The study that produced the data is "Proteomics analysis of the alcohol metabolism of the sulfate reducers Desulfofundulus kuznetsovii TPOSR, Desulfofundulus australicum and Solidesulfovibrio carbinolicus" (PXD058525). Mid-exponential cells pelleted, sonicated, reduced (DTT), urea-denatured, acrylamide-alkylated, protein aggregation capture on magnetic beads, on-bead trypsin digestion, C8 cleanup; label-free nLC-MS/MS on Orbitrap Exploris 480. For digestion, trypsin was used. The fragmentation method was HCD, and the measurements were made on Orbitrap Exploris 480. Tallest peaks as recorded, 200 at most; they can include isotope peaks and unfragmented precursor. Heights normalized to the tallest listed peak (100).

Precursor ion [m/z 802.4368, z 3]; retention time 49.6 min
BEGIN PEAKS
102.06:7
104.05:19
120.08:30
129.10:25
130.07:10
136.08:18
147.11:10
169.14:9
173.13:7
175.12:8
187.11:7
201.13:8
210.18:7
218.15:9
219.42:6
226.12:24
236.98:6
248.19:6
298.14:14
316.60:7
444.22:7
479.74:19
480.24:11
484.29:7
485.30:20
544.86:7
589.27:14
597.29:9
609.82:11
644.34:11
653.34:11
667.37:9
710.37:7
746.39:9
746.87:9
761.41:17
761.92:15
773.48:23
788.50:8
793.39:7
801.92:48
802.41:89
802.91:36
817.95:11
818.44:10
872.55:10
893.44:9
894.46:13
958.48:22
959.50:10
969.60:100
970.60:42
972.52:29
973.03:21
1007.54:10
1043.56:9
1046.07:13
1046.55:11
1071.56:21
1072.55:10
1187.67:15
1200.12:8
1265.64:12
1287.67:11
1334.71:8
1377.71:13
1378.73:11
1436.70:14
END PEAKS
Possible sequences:
  YRPGTNTPAIFSMPVGAILMLR, probability 0.90
Modified residues: none | Chemical formula: C109H177N29O28S2 | Theoretical neutral mass: 2404.2759 Da | Precursor error: +5.3 ppm | Intensity explained: 40% | Protein: DNA-directed RNA polymerase subunit beta' (rpoC, A0A4P6HIE3) | Location: 1079-1100
Peak labels:
ion	m/z
y1+	175.12
y7+	773.48
y8+	872.55
y9+	969.60
y9++	485.30
y11+	1187.67
y20++	1043.56
b8++	444.22
b9+	958.48
b9++	479.74
b10+	1071.56
b11++	609.82
b12++	653.34
b13+	1436.70
b12-H2O+	1287.67
b12-H2O++	644.34
imm(M)	104.05
imm(F)	120.08
imm(Y)	136.08
b9++ isotope	480.24
y9+ isotope	970.60